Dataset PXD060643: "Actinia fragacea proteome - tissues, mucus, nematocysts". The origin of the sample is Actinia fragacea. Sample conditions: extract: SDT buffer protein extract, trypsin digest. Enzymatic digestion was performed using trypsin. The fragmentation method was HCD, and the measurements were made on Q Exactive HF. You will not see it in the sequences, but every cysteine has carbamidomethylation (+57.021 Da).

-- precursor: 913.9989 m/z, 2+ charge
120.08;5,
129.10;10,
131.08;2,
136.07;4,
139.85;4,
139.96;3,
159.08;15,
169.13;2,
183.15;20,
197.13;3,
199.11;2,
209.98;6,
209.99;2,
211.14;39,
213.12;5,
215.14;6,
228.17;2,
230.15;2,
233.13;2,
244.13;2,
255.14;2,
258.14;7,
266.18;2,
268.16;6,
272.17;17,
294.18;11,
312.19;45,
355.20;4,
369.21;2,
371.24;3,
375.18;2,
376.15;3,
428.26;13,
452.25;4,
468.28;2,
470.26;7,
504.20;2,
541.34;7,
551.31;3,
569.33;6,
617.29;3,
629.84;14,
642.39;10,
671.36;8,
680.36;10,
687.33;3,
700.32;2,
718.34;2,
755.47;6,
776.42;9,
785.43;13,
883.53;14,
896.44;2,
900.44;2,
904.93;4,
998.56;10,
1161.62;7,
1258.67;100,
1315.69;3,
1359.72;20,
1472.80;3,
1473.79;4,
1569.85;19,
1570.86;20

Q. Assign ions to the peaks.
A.
272.17 → y_2
371.24 → y_3
428.26 → y_4
541.34 → y_5
642.39 → y_6
755.47 → y_7
883.53 → y_8
998.56 → y_9
1161.62 → y_10
1258.67 → y_11
629.84 → y_11^2
1359.72 → y_12
680.36 → y_12^2
1472.80 → y_13
1569.85 → y_14
785.43 → y_14^2
159.08 → b_2
258.14 → b_3
355.20 → b_4
468.28 → b_5
569.33 → b_6
255.14 → y_2-NH3
671.36 → y_12-H2O^2
776.42 → y_14-H2O^2
551.31 → b_6-H2O
131.08 → a_2
230.15 → a_3
169.13 → VP-CO internal
183.15 → PL-CO internal
197.13 → VP internal
199.11 → TP internal
211.14 → PL internal
215.14 → LT internal
268.16 → AVP internal
294.18 → PLT-H2O internal
312.19 → PLT internal
376.15 → PYD internal
504.20 → PYDQ internal
617.29 → PYDQL internal
687.33 → PLTPYD internal
718.34 → PYDQLT internal
136.07 → immonium Y
1473.79 → y_13 iso1
1570.86 → y_14 iso1

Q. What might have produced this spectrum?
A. SAVPLTPYDQLTIGVPR, 99%

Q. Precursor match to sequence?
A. Compared with the calculated m/z (914.0042), the error amounts to -5.8 ppm.

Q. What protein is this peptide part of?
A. NAD(P) transhydrogenase, mitochondrial (LOC116305171, A0A6P8IV90, Actinia tenebrosa), residues 68 to 84.

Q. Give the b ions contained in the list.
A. b2, b3, b4, b5 and b6.